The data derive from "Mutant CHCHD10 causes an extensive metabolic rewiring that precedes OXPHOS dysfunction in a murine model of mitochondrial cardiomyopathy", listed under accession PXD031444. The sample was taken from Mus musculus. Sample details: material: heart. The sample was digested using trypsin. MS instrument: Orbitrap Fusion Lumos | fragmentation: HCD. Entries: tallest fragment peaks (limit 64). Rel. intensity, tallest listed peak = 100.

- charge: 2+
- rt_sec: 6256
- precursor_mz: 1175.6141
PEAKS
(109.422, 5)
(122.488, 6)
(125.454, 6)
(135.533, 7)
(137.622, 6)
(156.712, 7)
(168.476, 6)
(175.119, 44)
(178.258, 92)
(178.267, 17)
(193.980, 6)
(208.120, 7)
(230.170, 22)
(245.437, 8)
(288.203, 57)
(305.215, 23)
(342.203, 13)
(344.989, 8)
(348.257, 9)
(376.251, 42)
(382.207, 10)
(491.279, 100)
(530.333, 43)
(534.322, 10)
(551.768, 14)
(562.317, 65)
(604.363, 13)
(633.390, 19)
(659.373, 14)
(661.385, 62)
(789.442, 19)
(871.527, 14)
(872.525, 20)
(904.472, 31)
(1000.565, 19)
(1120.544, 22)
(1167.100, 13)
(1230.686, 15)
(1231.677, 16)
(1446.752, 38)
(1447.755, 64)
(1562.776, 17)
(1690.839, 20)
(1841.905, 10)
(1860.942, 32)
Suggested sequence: [TMTpro]-ADAVQDSEMVELVELEIR (very strong, 99%)
Modified residues: a TMTpro tag on the N-terminus | Share of listed intensity explained: 68% | Bonds covered: 13 of 17 | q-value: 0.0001 | Source protein: Elongation factor Tu, mitochondrial (Tufm, Q8BFR5) | Precursor neutral mass: 2349.214 Da | Stretches of unproven order: S7-E8, M9-V10, L12-V13, L15-E16
Interpreted peaks: b2 at 491.279 | b3 at 562.317 | y12 M+1 at 1447.755 | b4 at 661.385 | y2 at 288.203 | y1 at 175.119 | y4 at 530.333 | b1 at 376.251 | y12 at 1446.752 | b6 at 904.472 | tag ion at 305.215 | b8 at 1120.544 | a4 at 633.390 | y8 at 1000.565 | b5 at 789.442 | y10 at 1230.686 | y5 at 659.373 | y7 at 871.527 | int VEL at 342.203 | precursor-NH3 2+ at 1167.100 | a3 at 534.322 | a1 at 348.257